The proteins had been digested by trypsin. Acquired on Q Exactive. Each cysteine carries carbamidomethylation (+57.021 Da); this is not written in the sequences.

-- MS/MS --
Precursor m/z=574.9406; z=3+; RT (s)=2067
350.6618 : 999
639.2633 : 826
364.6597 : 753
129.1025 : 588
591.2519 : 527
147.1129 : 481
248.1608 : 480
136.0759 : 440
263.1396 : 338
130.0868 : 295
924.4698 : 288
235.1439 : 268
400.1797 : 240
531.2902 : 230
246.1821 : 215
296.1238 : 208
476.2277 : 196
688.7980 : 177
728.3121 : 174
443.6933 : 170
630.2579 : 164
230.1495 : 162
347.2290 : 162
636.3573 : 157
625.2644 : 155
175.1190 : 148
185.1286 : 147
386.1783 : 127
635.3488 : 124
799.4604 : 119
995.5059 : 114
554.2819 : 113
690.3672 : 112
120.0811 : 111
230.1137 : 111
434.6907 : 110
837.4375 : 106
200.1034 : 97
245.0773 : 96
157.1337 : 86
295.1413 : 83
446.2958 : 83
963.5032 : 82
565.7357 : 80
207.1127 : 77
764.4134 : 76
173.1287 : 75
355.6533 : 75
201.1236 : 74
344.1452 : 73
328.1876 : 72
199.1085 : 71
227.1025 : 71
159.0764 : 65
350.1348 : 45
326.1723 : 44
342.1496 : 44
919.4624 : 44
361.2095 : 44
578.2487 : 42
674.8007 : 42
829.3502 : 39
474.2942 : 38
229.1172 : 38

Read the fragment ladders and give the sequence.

The neutral mass calculated from the precursor m/z 574.9406 and charge 3+ is 1721.800 Da.

For the y series, read from the C-terminus and start from water plus a proton (19.018):
y1 147.1129: +128.0951 = K
y2 248.1608: +101.0479 = T
y3 347.2290: +99.0682 = V
y4 446.2958: +99.0668 = V
y6 690.3672: +244.0714 = a gap that could be D + E, or M(+15.99) + P
y7 837.4375: +147.0703 = F
y8 924.4698: +87.0323 = S
y9 995.5059: +71.0361 = A
Between the last y ion and the whole peptide (MH+): 727.30 = a stretch of undetermined residues

The b series goes from the N-terminus, and its starting value is a proton (1.007):
b? 476.2277: +475.2204 = a stretch of undetermined residues
b? 591.2519: +115.0242 = D
b? 728.3121: +137.0602 = H

Putting the steps together: [475.2204]DHASF[244.0714]VVTK. This is not a full sequence.

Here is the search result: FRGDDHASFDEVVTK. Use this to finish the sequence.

FRGD weighs 475.218, for the gap of 475.2204.
DE weighs 244.070, for the gap of 244.0714.
The peptide's calculated mass is 1721.801 Da.

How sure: secure, 99%
Peaks accounted for:
y1+: 147.1129
y2+: 248.1608
y3+: 347.2290
y4+: 446.2958
y6+: 690.3672
y7+: 837.4375
y8+: 924.4698
y9+: 995.5059
b4+: 476.2277
b5+: 591.2519
b6+: 728.3121
b6++: 364.6597
b7++: 400.1797
b8++: 443.6933
b11++: 639.2633
b12++: 688.7980
y1-H2O+: 129.1025
y1-NH3+: 130.0868
y2-H2O+: 230.1495
b6-H2O++: 355.6533
b8-H2O++: 434.6907
b10-H2O++: 565.7357
b11-H2O++: 630.2579
AS internal: 159.0764
VT-CO internal: 173.1287
VT internal: 201.1236
EV internal: 229.1172
DE internal: 245.0773
EVV internal: 328.1876
DEV internal: 344.1452
SFD internal: 350.1348
imm. F: 120.0811